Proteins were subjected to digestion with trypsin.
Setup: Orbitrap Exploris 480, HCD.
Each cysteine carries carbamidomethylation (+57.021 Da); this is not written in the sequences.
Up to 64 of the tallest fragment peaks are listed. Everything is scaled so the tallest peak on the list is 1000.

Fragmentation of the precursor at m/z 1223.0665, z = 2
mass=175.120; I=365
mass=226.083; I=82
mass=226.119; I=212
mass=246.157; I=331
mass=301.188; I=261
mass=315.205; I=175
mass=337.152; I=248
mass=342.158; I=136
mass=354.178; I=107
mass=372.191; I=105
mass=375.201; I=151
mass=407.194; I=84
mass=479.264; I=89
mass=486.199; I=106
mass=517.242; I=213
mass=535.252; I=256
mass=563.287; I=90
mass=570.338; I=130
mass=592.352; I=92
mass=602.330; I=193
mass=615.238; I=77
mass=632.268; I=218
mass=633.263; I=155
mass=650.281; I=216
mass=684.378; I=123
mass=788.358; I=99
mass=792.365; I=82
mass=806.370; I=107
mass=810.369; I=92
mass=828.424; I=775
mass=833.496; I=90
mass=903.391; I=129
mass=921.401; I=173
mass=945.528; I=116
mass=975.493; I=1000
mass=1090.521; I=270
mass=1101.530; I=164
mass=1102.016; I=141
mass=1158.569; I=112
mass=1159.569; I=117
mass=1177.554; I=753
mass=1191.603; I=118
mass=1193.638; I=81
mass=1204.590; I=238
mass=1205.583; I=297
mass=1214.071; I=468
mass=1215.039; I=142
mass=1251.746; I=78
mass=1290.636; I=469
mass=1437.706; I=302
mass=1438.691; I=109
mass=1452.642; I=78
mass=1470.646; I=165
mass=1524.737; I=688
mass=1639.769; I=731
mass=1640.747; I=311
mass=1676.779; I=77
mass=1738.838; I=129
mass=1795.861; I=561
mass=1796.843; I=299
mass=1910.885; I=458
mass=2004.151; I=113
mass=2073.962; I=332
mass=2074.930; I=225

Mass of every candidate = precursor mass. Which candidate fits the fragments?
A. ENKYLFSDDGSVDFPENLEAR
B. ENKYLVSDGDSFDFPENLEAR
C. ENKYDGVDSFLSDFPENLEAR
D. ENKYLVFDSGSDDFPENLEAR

Answer: C

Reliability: high, 99%
What each peak is:
  175.120 y1
  226.083 b2-H2O
  246.157 y2
  354.178 b3-H2O
  372.191 b3
  375.201 y3
  407.194 KYD internal
  517.242 b4-H2O
  535.252 b4
  602.330 y5
  632.268 b5-H2O
  650.281 b5
  788.358 b7-H2O
  806.370 b7
  828.424 y7
  903.391 b8-H2O
  921.401 b8
  975.493 y8
  1090.521 y9
  1101.530 y19 2+
  1177.554 y10
  1214.071 precursor-H2O 2+
  1290.636 y11
  1437.706 y12
  1452.642 b13-H2O
  1470.646 b13
  1524.737 y13
  1639.769 y14
  1738.838 y15
  1795.861 y16
  1910.885 y17
  2073.962 y18